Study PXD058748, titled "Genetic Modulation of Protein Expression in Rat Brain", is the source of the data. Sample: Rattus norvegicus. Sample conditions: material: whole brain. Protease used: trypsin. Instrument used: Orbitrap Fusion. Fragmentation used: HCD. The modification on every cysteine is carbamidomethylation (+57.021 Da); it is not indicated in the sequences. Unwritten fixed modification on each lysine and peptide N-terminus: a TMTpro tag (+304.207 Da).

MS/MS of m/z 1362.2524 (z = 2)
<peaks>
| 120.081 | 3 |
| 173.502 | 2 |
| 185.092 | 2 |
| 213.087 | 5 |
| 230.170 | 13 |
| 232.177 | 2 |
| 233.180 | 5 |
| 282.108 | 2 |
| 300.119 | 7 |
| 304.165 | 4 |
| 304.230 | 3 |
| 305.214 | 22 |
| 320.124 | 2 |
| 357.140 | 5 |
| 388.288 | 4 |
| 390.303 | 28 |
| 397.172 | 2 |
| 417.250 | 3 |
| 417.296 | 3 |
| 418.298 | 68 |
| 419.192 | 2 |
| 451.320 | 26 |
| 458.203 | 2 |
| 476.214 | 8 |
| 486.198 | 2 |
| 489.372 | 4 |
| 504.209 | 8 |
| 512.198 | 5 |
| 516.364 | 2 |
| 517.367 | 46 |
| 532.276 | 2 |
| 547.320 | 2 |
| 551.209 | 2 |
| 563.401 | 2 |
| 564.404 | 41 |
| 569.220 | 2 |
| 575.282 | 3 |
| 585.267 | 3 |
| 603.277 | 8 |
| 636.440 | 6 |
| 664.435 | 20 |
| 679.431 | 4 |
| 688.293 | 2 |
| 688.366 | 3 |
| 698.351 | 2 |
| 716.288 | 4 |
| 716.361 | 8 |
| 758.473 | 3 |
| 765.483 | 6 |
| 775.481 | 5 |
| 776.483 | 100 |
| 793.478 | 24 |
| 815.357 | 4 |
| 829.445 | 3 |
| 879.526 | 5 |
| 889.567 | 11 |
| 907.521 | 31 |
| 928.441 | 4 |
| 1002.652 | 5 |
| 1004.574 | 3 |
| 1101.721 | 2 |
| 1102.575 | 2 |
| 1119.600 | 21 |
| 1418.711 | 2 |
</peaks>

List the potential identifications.
IVFENPDPSDGFVLIPDLK
Est. probability: 0.90

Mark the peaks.
  120.081 immonium F
  185.092 internal PS
  213.087 internal PD
  282.108 internal DPS-H2O
  300.119 internal DPS
  304.165 internal GFV
  305.214 cleaved tag
  320.124 internal DGF
  357.140 internal PSDG
  390.303 a1
  397.172 internal PDPS
  417.250 internal GFVL
  418.298 b1
  419.192 internal DGFV
  451.320 y1
  489.372 a2
  504.209 internal PSDGF
  512.198 internal PDPSD
  517.367 b2
  564.404 y2
  569.220 internal PDPSDG
  603.277 internal PSDGFV
  636.440 a3
  664.435 b3
  679.431 y3
  758.473 y4-H2O
  765.483 a4
  776.483 y4
  793.478 b4
  879.526 a5
  889.567 y5
  907.521 b5
  1002.652 y6
  1004.574 b6
  1101.721 y7
  1102.575 b7-NH3
  1119.600 b7
  1418.711 b10

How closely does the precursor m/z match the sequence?
Using the theoretical m/z of 1362.2612, one obtains an error of -6.5 ppm.

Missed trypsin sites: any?
No.